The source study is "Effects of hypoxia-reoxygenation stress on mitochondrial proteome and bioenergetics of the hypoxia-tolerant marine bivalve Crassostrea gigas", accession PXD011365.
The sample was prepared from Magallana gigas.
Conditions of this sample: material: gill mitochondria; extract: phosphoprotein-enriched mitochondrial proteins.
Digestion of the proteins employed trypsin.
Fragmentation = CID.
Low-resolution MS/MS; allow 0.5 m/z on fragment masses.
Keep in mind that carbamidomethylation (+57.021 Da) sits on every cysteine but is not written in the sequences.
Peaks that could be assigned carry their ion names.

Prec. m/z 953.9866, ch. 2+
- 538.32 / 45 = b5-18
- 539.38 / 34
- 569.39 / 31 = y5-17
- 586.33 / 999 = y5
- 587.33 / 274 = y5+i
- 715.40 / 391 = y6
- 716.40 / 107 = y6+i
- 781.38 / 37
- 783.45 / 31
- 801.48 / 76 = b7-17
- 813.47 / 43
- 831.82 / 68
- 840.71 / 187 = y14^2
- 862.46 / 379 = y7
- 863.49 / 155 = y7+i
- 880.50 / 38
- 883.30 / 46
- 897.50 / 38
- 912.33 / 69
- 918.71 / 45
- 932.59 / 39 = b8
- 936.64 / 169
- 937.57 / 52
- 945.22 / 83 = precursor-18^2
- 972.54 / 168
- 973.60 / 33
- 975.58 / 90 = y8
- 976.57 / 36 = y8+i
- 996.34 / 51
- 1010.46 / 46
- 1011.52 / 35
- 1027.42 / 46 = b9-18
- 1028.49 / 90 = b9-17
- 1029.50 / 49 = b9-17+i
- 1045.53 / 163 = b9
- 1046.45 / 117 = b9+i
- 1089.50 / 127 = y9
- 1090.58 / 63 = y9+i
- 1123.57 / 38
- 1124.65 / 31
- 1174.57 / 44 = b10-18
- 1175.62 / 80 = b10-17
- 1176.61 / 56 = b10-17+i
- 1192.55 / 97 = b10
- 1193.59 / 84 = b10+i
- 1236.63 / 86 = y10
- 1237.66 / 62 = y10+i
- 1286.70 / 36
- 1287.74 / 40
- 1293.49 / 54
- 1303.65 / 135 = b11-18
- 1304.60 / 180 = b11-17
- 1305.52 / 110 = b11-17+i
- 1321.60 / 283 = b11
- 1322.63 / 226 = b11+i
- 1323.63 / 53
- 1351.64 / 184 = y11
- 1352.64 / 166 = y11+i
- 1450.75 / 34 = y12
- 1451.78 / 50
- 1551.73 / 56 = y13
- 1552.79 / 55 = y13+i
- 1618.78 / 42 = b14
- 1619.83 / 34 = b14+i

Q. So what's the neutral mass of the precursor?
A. 1905.959 Da, the result of (m/z minus 1.00728) times 2.

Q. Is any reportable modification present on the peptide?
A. The answer is no.

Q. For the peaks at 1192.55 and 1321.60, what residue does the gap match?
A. The difference is 129.05, which corresponds to glutamate (E), residue mass 129.04.

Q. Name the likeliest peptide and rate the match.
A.
  NLQTVDFNIFEPSINR (confidence 0.99)

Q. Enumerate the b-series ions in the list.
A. b8, b9, b10, b11 and b14.